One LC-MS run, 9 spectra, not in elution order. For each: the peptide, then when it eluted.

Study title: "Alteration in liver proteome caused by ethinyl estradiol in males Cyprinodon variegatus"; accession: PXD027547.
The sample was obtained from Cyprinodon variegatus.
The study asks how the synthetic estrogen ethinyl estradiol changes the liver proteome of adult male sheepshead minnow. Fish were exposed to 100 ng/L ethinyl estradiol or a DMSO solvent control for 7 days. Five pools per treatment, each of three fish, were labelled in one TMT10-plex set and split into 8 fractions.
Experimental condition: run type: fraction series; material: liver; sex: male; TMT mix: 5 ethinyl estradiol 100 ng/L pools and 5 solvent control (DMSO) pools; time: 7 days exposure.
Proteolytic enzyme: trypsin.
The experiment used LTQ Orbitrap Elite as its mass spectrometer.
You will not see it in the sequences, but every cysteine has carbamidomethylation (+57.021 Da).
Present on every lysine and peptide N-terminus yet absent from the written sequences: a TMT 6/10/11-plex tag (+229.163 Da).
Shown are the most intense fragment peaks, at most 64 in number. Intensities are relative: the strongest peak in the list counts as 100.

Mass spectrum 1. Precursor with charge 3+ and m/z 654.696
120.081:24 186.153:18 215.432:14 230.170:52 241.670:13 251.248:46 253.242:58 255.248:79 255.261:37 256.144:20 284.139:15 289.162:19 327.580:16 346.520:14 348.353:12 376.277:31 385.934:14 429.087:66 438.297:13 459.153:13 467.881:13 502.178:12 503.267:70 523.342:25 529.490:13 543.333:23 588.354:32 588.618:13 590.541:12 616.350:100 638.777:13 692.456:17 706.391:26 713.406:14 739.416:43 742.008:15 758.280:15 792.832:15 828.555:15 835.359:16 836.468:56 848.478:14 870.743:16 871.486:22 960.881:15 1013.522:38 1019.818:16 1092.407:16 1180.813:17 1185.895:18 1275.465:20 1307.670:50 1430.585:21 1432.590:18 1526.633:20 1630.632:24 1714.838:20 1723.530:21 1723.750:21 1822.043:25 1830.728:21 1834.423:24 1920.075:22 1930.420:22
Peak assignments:
376.277,y1 +K
523.342,y2 +F
739.416,y4 +SE
836.468,y5 +P
503.267,b3 +DGT
616.350,b4 +L
713.406,b5 +P
1013.522,b7 +WN
588.354,a4
120.081,immonium F
230.170,whole tag
Peptide: DGTLPWNLPSEFK [0.99]
Eluted at 160.3 min

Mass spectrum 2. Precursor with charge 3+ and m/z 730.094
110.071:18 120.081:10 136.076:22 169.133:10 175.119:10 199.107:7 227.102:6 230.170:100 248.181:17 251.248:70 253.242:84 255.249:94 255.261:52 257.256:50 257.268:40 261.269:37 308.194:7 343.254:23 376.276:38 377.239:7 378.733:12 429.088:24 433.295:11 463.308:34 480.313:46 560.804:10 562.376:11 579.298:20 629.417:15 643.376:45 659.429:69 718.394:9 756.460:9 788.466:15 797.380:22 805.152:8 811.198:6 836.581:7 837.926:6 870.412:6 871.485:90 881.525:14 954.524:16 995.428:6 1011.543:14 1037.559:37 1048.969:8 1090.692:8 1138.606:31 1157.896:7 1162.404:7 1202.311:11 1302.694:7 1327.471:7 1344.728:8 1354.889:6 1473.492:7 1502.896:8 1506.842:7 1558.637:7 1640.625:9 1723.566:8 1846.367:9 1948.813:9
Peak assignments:
376.276,y1 +K
463.308,y2 +S
562.376,y3 +V
659.429,y4 +P
788.466,y5 +E
343.254,b1 +I
480.313,b2 +H
643.376,b3 +Y
756.460,b4 +L
378.733,b4++
871.485,b5 +D
954.524,b6-H2O
110.071,immonium H
136.076,immonium Y
230.170,whole tag
Peptide: IHYLDTTTLIEPVSK [0.99]
Eluted at 128.9 min

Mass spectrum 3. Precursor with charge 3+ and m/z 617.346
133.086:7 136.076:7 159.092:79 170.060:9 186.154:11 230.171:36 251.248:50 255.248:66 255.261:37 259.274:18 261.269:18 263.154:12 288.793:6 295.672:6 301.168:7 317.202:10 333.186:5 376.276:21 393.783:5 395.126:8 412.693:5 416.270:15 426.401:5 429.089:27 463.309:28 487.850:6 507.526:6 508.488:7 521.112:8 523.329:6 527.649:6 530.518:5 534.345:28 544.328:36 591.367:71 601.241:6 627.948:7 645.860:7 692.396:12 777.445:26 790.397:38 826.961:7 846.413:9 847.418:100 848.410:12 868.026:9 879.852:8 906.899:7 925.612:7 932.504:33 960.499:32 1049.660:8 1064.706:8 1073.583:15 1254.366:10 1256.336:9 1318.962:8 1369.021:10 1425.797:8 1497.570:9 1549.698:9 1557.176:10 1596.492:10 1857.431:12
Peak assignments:
376.276,y1 +K
463.309,y2 +S
534.345,y3 +A
591.367,y4 +G
777.445,y5 +W
317.202,b1 +S
416.270,b2 +V
544.328,b3 +Q
790.397,b5 +MD
847.418,b6 +G
960.499,b7 +L
1073.583,b8 +L
932.504,a7
159.092,immonium W
230.171,whole tag
Peptide: SVQMDGLLWGASK [0.99]
Eluted at 144.7 min

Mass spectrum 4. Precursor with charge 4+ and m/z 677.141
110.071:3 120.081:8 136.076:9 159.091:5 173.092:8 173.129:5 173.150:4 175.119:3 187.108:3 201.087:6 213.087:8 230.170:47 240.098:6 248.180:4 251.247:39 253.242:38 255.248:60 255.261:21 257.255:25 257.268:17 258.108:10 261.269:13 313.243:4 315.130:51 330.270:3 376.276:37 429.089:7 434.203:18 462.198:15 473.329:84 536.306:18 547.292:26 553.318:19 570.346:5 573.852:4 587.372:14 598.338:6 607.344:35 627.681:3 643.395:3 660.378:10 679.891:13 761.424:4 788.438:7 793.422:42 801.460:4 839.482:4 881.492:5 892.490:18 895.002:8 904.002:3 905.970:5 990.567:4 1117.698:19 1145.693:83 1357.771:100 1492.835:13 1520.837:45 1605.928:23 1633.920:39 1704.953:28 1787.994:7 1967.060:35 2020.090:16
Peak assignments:
376.276,y1 +K
473.329,y2 +P
587.372,y3 +N
801.460,y5 +DV
547.292,b3 +TTD
660.378,b4 +I
788.438,b5 +Q
1145.693,b6 +K
1357.771,b8 +PD
1520.837,b9 +Y
1633.920,b10 +L
1704.953,b11 +A
2020.090,b14 +TVD
570.346,y3-NH3
1787.994,b12-H2O
1117.698,a6
1492.835,a9
1605.928,a10
173.092,internal AT
213.087,internal PD
136.076,immonium Y
230.170,whole tag
Peptide: TTDIQKPDYLATVDVNPK [0.99]
Eluted at 120.5 min

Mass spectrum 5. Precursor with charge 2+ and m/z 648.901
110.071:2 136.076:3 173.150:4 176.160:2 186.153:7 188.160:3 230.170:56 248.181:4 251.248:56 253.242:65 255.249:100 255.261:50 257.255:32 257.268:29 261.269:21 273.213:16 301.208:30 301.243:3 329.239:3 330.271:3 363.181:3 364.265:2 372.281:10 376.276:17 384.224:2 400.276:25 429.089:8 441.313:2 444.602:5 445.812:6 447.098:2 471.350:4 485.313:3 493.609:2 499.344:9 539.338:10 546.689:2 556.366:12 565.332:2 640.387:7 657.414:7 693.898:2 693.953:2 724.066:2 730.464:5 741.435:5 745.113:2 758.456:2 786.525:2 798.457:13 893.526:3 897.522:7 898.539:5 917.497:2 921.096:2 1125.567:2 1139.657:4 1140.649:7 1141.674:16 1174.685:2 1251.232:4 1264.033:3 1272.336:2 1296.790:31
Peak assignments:
376.276,y1 +K
539.338,y2 +Y
640.387,y3 +T
741.435,y4 +T
798.457,y5 +G
897.522,y6 +V
301.208,b1 +A
400.276,b2 +V
499.344,b3 +V
556.366,b4 +G
657.414,b5 +T
758.456,b6 +T
273.213,a1
372.281,a2
471.350,a3
730.464,a6
1296.790,precursor
136.076,immonium Y
230.170,whole tag
Peptide: AVVGTTYK [0.99]
Eluted at 78.3 min

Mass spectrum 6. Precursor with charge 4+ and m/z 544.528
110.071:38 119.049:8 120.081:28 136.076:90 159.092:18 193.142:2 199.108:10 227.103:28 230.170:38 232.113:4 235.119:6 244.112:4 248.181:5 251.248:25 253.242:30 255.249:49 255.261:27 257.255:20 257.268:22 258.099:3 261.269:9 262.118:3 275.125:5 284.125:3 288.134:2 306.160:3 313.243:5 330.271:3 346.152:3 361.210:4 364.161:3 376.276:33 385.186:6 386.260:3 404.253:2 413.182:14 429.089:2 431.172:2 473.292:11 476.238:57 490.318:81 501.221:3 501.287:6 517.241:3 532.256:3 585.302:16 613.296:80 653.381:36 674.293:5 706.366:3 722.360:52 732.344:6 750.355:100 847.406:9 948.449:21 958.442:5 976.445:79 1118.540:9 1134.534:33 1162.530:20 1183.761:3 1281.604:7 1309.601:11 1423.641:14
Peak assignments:
376.276,y1 +K
490.318,y2 +N
653.381,y3 +Y
361.210,b1 +M
476.238,b2 +D
613.296,b3 +H
750.355,b4 +H
847.406,b5 +P
976.445,b6 +E
1162.530,b7 +W
1309.601,b8 +F
1423.641,b9 +N
473.292,y2-NH3
732.344,b4-H2O
958.442,b6-H2O
585.302,a3
722.360,a4
948.449,a6
1134.534,a7
1281.604,a8
199.108,internal PE-CO
227.103,internal PE
235.119,internal HP
262.118,internal FN
275.125,internal HH
346.152,internal HPE-H2O
364.161,internal HPE
413.182,internal PEW
501.221,internal HHPE
674.293,internal PEWFN
110.071,immonium H
120.081,immonium F
136.076,immonium Y
159.092,immonium W
230.170,whole tag
Peptide: MDHHPEWFNVYNK [0.99]
Eluted at 103.8 min

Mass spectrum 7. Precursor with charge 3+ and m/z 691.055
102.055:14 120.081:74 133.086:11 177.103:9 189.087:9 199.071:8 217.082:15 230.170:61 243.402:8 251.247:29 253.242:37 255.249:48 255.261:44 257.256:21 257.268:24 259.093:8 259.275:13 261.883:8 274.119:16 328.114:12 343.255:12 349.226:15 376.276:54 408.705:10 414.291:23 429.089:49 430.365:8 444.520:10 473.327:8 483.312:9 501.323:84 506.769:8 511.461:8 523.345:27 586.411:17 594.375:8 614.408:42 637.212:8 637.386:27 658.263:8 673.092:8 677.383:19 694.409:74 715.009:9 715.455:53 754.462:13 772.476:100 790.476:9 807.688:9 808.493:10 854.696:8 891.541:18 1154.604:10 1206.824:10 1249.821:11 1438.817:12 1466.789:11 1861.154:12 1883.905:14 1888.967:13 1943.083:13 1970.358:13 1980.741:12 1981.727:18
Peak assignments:
376.276,y1 +K
523.345,y2 +F
637.386,y3 +N
694.409,y4 +G
343.255,b1 +L
414.291,b2 +A
501.323,b3 +S
614.408,b4 +I
715.455,b5 +T
772.476,b6 +G
677.383,y4-NH3
483.312,b3-H2O
754.462,b6-H2O
473.327,a3
586.411,a4
189.087,internal SE-CO
199.071,internal SE-H2O
217.082,internal SE
259.093,internal EE
102.055,immonium E
120.081,immonium F
230.170,whole tag
Peptide: LASITGFSEELGNFK [0.99]
Eluted at 169.1 min

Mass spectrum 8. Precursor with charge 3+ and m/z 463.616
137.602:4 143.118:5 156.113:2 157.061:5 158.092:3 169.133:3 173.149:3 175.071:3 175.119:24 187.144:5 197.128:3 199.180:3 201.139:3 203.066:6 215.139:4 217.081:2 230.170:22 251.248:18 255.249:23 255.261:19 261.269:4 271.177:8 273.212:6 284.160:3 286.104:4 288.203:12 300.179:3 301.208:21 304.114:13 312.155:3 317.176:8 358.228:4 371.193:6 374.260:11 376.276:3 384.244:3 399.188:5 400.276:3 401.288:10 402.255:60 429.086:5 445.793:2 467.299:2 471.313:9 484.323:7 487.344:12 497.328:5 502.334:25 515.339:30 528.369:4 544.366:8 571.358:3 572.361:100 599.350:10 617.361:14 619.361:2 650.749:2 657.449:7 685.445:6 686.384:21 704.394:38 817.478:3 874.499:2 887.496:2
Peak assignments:
175.119,y1 +R
288.203,y2 +I
401.288,y3 +L
502.334,y4 +T
617.361,y5 +D
704.394,y6 +S
817.478,y7 +I
874.499,y8 +G
301.208,b1 +A
402.255,b2 +T
515.339,b3 +L
572.361,b4 +G
685.445,b5 +I
887.496,b7 +SD
158.092,y1-NH3
271.177,y2-NH3
484.323,y4-H2O
599.350,y5-H2O
300.179,y5-H2O++
686.384,y6-H2O
384.244,b2-H2O
497.328,b3-H2O
273.212,a1
374.260,a2
487.344,a3
544.366,a4
657.449,a5
175.071,internal SD-CO
187.144,internal TL-CO
197.128,internal TL-H2O
203.066,internal SD
215.139,internal TL
217.081,internal DT
286.104,internal SDT-H2O
304.114,internal SDT
230.170,whole tag
Peptide: ATLGISDTLIR [0.99]
Eluted at 121.3 min

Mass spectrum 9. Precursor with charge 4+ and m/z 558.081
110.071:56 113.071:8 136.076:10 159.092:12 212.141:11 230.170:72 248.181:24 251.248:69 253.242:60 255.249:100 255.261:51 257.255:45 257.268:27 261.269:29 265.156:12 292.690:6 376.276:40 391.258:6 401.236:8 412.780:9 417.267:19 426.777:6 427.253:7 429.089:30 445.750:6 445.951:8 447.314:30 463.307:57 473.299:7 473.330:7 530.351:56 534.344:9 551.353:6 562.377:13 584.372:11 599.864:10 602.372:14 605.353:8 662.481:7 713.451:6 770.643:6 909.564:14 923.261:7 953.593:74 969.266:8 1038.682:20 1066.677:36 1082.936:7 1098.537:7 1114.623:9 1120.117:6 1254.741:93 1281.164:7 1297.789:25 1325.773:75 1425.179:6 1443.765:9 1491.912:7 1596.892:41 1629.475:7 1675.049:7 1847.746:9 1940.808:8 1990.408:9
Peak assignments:
376.276,y1 +K
463.307,y2 +S
562.377,y3 +V
391.258,b3++ +KHG
426.777,b4++ +A
953.593,b5 +T
1066.677,b6 +I
1254.741,b8 +MG
1325.773,b9 +A
1596.892,b12 +VGD
1038.682,a6
1297.789,a9
110.071,immonium H
230.170,whole tag
Peptide: KHGATIMGAVGDAVSK [0.99]
Eluted at 90.2 min